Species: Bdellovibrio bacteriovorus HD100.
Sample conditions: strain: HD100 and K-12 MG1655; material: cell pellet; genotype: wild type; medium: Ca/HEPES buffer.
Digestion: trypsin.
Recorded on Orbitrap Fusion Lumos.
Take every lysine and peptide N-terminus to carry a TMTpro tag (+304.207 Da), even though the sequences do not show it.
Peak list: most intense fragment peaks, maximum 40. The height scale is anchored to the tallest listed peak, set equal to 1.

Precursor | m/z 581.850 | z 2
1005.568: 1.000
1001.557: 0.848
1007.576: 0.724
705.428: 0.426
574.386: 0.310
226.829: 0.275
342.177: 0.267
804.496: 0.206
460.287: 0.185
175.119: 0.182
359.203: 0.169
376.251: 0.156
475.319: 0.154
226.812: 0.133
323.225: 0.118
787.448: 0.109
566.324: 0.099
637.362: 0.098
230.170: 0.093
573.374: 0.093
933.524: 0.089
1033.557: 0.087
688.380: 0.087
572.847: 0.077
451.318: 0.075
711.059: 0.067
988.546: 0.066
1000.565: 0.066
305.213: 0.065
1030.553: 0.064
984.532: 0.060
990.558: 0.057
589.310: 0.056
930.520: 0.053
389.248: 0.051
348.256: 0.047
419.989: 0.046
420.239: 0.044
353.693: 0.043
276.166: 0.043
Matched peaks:
- b4, 705.428
- b3, 574.386
- y3-NH3, 342.177
- b5, 804.496
- y1, 175.119
- y3, 359.203
- b1, 376.251
- b2, 475.319
- y7, 787.448
- y6, 688.380
- precursor-H2O++, 572.847
- cleaved tag, 305.213
- y5, 589.310
- a1, 348.256
Best hit: AVVMVPSR, 99%
PTMs: only the fixed ones; Share of listed intensity explained: 34%; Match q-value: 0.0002; Protein match: RNA helicase (Bd1370, Q6MN90); Residues: 134-141; Taxon: Bdellovibrio bacteriovorus; Observed mass: 1161.685 Da; Residues whose order the peaks leave open: P6-S7